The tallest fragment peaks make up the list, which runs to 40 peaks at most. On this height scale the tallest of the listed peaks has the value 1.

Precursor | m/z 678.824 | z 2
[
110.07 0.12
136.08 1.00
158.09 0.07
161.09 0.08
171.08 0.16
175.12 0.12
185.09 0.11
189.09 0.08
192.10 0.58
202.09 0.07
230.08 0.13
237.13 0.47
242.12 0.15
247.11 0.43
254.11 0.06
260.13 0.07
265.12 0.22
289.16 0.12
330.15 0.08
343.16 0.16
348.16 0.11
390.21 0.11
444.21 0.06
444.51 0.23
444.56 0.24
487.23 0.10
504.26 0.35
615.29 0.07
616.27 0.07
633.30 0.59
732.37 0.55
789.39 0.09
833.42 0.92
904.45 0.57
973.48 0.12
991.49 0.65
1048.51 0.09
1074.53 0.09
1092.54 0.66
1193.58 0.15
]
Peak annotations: 175.12: y1, 289.16: y3, 390.21: y4, 504.26: y5, 633.30: y6, 732.37: y7, 833.42: y8, 904.45: y9, 991.49: y10, 1092.54: y11, 1193.58: y12, 265.12: b2, 158.09: y1-NH3, 487.23: y5-NH3, 615.29: y6-H2O, 616.27: y6-NH3, 444.21: y9-NH3²⁺, 973.48: y10-H2O, 1074.53: y11-H2O, 247.11: b2-H2O, 348.16: b3-H2O, 237.13: a2, 161.09: int. TS-CO, 171.08: int. TS-H2O, 189.09: int. TS, 242.12: int. TSA-H2O, 260.13: int. TSA, 343.16: int. VEN, 136.08: immonium Y
Best candidate: YTTSATVENTGGR, 0.99
Modified residues: none
Calculated monoisotopic mass: 1355.6317 Da
Matched intensity: 82%
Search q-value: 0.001
Residues whose order the peaks leave open: none

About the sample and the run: Origin (species): Haloferax volcanii. Nickel-chelating Sepharose affinity eluates dialyzed, trypsin digested, C18 desalted; nanoLC on 50 cm C18 column, Orbitrap Velos Pro, data-dependent CID or HCD MS/MS; Proteome Discoverer SEQUEST search. Conditions of this sample: material: cytoplasmic extract, nickel affinity eluate; extract: His6-tag co-affinity isolation, tryptic digest. Protease: trypsin. The fragmentation method was HCD, and the measurements were made on LTQ Orbitrap Velos.